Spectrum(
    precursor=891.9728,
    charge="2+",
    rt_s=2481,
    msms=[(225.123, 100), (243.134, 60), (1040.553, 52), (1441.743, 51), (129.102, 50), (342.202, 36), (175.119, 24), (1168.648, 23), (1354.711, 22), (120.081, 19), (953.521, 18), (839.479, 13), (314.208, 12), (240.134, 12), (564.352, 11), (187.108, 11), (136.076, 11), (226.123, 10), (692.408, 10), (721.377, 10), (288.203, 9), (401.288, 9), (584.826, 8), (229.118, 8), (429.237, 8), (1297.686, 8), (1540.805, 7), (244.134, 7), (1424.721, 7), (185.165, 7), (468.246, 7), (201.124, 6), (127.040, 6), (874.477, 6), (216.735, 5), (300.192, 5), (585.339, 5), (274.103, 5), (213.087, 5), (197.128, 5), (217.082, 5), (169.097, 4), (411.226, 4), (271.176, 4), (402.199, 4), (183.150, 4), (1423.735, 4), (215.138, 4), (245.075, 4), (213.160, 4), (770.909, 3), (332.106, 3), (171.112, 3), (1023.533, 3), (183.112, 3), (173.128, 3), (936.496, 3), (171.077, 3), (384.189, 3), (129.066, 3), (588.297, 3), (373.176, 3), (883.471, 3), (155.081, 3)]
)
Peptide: [Acetyl]-SLVSGEKSNFQYIIR
ID confidence: 99%
Modifications: acetylation on the N-terminus
Calculated monoisotopic mass: 1781.9312 Da
Error: -0.1 ppm
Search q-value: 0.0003
Protein: 40S ribosomal protein S18 (AA0117_g1070, A0A177DXZ8)
Measured neutral mass: 1781.931 Da
Residues the ladder does not order: S1-L2
Fragment assignments: y1 +R at 175.12, y2 +I at 288.20, y3 +I at 401.29, y4 +Y at 564.35, y5 +Q at 692.41, y6 +F at 839.48, y7 +N at 953.52, y8 +S at 1040.55, y9 +K at 1168.65, y9^2 at 584.83, y10 +E at 1297.69, y11 +G at 1354.71, y12 +S at 1441.74, y12^2 at 721.38, y13 +V at 1540.81, y13^2 at 770.91, b2 +[Acetyl]-SL at 243.13, b3 +V at 342.20, b4 +S at 429.24, y2-17 at 271.18, y7-17 at 936.50, y8-17 at 1023.53, y12-18 at 1423.74, y12-17 at 1424.72, b2-18 at 225.12, b4-18 at 411.23, b5-18 at 468.25, a2 at 215.14, a3 at 314.21, VS-18 internal at 169.10, LV-28 internal at 185.17, VS internal at 187.11, LV internal at 213.16, SGE internal at 274.10, LVS internal at 300.19, SGEK internal at 402.20, imm F at 120.08, imm Y at 136.08

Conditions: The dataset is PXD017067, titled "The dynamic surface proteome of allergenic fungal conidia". Experimental condition: organism: Alternaria alternata; material: resting conidia. Proteins were digested with trypsin. Acquisition was done on Q Exactive.